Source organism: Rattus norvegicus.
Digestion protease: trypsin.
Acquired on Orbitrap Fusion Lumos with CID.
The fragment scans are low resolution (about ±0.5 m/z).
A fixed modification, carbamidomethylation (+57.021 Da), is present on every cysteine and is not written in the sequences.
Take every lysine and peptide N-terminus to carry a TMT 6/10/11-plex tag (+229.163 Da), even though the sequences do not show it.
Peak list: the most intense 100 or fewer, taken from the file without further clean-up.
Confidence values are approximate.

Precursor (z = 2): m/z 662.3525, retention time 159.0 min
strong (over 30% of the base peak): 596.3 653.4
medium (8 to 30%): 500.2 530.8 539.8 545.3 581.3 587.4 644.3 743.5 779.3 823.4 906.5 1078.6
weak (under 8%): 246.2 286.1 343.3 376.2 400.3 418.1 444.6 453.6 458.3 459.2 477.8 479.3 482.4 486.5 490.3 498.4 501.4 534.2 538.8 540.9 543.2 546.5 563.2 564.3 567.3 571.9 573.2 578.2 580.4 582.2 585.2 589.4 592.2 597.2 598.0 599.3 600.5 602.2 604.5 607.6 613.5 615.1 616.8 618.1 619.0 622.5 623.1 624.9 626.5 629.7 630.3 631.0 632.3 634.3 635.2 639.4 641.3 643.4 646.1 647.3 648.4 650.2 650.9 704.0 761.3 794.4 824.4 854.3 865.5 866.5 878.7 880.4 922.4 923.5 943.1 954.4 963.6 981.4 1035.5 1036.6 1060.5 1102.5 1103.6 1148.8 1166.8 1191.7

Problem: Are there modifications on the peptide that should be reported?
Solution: No modifications to list.

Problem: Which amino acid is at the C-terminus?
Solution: N = asparagine.

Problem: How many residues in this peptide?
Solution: The peptide is 10 residues long.

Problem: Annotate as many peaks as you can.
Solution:
ion	m/z
y2 +LN	246.2
y4 +GD	418.1
y5 +Y	581.3
y7 +PT	779.3
y8 +T	880.4
y9 +T	981.4
b3 +LTT	545.3
b5 +PT	743.5
b6 +Y	906.5
b8 +GD	1078.6
b9 +L	1191.7
y5-H2O	563.2
y7-H2O	761.3
parent-H2O^2+	653.4
b3 isotope	546.5
y5 isotope	582.2

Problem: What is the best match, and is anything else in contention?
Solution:
#1 LTTPTYGDLN: 99%